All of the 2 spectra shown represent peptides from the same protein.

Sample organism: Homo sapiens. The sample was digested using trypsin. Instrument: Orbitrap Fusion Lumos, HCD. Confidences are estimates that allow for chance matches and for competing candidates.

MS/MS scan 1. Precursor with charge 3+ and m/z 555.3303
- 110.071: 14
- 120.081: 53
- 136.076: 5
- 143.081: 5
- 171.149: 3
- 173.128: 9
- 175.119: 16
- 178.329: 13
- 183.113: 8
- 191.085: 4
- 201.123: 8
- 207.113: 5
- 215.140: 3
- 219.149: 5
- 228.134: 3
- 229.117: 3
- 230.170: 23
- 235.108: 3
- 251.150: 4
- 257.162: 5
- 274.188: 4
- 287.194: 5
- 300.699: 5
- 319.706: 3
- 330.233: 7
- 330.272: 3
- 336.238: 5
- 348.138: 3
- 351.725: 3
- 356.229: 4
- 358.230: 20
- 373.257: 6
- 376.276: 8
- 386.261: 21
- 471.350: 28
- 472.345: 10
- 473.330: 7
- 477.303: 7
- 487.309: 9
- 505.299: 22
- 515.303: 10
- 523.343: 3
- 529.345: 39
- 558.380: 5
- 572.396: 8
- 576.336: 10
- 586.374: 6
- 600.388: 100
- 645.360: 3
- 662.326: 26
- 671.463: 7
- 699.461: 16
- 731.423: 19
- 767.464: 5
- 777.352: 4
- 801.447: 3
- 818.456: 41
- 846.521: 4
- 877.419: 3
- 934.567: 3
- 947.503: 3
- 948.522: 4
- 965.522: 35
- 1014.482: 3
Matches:
1. LK[+229.1629]EVFSMAGVVVR (0.99)
Peak labels: 175.119 y1 +R, 274.188 y2 +V, 373.257 y3 +V, 529.345 y5 +GV, 731.423 y7 +MA, 818.456 y8 +S, 965.522 y9 +F, 471.350 b2 +LK[+229.1629], 600.388 b3 +E, 300.699 b3^2, 699.461 b4 +V, 846.521 b5 +F, 257.162 y2-17, 356.229 y3-17, 572.396 a3, 671.463 a4, 201.123 EV-28 internal, 207.113 FS-28 internal, 228.134 AGV internal, 229.117 EV internal, 235.108 FS internal, 487.309 K[+229.1629]E internal, 586.374 K[+229.1629]EV internal, 120.081 imm(F), 230.170 whole tag

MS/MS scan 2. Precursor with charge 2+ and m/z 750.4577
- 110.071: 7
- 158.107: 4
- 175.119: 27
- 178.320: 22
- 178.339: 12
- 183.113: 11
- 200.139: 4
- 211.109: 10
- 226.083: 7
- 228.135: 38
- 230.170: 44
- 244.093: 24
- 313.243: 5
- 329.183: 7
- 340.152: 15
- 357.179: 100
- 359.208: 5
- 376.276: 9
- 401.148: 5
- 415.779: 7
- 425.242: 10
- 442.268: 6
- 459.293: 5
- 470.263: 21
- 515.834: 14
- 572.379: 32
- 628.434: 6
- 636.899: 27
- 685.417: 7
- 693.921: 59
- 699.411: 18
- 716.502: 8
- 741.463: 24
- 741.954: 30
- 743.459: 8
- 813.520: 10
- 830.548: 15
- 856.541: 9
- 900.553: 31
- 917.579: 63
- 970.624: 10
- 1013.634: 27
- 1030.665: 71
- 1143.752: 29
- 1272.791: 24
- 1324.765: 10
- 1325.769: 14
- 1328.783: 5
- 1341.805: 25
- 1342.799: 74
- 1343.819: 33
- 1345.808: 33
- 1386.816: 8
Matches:
1. INEILSNALK[+229.1629]R (0.99)
Peak labels: 175.119 y1 +R, 716.502 y4 +ALK[+229.1629], 830.548 y5 +N, 415.779 y5^2, 917.579 y6 +S, 459.293 y6^2, 1030.665 y7 +L, 515.834 y7^2, 1143.752 y8 +I, 572.379 y8^2, 1272.791 y9 +E, 636.899 y9^2, 693.921 y10^2 +N, 228.135 b2 +IN, 357.179 b3 +E, 470.263 b4 +I, 628.434 y3-17, 813.520 y5-17, 900.553 y6-17, 1013.634 y7-17, 211.109 b2-17, 340.152 b3-17, 200.139 a2, 329.183 a3, 442.268 a4, 741.463 p-18^2, 741.954 p-17^2, 226.083 NE-18 internal, 244.093 NE internal, 230.170 whole tag

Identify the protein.
Heterogeneous nuclear ribonucleoprotein M (HNRNPM, P52272).

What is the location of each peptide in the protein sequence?
LKEVFSMAGVVVR (220-232), INEILSNALKR (372-382).

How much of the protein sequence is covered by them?
24 of 730 residues (3%).